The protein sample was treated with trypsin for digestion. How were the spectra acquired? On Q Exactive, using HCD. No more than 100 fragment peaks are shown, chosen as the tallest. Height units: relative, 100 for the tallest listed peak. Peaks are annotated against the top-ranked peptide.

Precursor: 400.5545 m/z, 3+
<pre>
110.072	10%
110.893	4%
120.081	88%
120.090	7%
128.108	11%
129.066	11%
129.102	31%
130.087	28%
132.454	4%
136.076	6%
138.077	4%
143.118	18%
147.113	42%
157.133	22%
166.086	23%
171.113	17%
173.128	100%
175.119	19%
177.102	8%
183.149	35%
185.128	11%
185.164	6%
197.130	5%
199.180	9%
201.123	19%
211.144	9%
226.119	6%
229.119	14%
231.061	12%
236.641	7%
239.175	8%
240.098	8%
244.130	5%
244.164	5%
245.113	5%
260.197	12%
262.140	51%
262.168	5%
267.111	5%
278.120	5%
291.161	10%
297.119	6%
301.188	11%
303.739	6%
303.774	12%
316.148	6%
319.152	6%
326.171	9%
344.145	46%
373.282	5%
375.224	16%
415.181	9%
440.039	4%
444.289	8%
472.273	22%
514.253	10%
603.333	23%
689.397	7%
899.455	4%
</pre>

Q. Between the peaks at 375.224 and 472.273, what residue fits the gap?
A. The interval measures 97.049 and matches proline (P), residue mass 97.053.

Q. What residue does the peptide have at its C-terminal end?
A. K, lysine.

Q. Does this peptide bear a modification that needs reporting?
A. No.

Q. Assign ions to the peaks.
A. 147.113 [y1 +K]; 262.140 [y2 +D]; 375.224 [y3 +I]; 472.273 [y4 +P]; 236.641 [y4++]; 171.113 [b2 +VA]; 514.253 [b5 +IDD]; 129.102 [y1-H2O]; 130.087 [y1-NH3]; 244.130 [y2-H2O]; 245.113 [y2-NH3]; 143.118 [a2]; 326.171 [PID internal]; 344.145 [IDD internal]; 415.181 [AIDD internal]

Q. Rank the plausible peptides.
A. VAIDDITPIDK
Certainty: 99%

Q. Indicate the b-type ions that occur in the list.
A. b2 and b5.

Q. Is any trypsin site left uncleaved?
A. No missed cleavages.

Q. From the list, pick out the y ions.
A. y1, y2, y3 and y4.

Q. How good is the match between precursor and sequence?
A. Error in ppm: -2.4 (calculated m/z 400.5554).